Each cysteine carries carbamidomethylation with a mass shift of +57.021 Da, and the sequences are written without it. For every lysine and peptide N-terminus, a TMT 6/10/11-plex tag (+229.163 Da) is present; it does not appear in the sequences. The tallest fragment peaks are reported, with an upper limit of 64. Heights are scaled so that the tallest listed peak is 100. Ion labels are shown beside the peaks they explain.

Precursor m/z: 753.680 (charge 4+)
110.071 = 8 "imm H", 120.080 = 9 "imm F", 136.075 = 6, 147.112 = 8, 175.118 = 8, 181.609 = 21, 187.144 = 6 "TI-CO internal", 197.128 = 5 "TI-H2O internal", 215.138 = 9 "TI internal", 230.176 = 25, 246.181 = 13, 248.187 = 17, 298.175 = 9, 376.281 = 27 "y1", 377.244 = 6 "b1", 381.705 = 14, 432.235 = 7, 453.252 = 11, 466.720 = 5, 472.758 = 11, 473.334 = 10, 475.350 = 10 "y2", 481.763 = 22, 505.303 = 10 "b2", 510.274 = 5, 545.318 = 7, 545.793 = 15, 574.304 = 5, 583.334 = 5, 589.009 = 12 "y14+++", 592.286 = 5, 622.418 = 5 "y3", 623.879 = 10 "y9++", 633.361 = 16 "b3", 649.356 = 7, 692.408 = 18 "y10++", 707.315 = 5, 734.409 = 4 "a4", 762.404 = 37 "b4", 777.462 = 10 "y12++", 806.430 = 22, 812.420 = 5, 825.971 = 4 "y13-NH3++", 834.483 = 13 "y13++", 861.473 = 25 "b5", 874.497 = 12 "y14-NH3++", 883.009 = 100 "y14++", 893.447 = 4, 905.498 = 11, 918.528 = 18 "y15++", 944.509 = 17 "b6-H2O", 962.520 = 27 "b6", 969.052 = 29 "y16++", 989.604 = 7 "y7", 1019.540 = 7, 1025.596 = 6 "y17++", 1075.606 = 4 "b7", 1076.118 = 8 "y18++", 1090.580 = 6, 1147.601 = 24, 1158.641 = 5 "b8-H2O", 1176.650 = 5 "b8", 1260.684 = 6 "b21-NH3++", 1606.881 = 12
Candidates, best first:
* FQQEVTITAPNGLHTRPAAQFVK (99%)
Chemical formula: C131[13C]8H221N35[15N]2O37
Calculated mass: 3010.6758 Da
Matched intensity: 59%
Cleavages seen: 17 of 22
Protein's organism: Escherichia coli
Observed mass: 3010.691 Da
Residues whose order the peaks leave open: G12-L13, T15-R16, P17-Q20

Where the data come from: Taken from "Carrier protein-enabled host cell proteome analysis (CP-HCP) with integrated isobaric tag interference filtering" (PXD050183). Species of origin: Escherichia coli. Experimental condition: strain: DH5-alpha; material: cell lysate digest; medium: LB broth. The digestion used trypsin. Acquisition details: instrument Orbitrap Fusion, fragmentation HCD.